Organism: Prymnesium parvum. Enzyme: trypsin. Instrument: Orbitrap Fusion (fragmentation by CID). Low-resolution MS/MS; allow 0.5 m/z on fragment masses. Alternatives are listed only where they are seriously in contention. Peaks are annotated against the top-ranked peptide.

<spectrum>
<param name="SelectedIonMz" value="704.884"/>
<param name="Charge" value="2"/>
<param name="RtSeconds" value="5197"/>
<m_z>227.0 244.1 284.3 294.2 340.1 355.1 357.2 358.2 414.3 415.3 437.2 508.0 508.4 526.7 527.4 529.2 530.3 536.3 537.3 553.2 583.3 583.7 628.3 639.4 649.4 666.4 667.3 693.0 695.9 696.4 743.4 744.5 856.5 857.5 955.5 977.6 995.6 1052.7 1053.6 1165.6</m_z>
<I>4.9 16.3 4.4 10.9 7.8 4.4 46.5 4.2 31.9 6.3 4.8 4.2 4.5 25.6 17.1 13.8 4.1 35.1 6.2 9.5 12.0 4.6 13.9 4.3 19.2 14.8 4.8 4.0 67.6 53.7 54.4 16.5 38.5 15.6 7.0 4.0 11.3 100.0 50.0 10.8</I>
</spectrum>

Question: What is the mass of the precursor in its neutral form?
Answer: Subtract 1.00728 from the m/z and multiply the result by 2: 1407.753 Da.

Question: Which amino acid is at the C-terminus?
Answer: Lysine [K].

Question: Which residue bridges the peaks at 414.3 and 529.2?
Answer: The gap amounts to 114.9; the matching residue is aspartate (D) at residue mass 115.0.

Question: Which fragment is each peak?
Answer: 227.0 is b2-NH3, 244.1 is b2, 340.1 is b3-NH3, 357.2 is b3, 358.2 is b3 isotope, 414.3 is y4, 415.3 is y4 isotope, 437.2 is b4-NH3, 526.7 is y10++, 529.2 is y5, 530.3 is y5 isotope, 536.3 is b5-NH3, 537.3 is b5-NH3 isotope, 553.2 is b5, 583.3 is y11++, 628.3 is y6, 649.4 is b6-NH3, 666.4 is b6, 667.3 is b6 isotope, 695.9 is precursor-H2O++, 743.4 is y7, 744.5 is y7 isotope, 856.5 is y8, 857.5 is y8 isotope, 955.5 is y9, 977.6 is b9-H2O, 995.6 is b9, 1052.7 is y10, 1053.6 is y10 isotope, 1165.6 is y11

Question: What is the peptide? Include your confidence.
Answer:
- QDLPVIDVDPAVK (firm)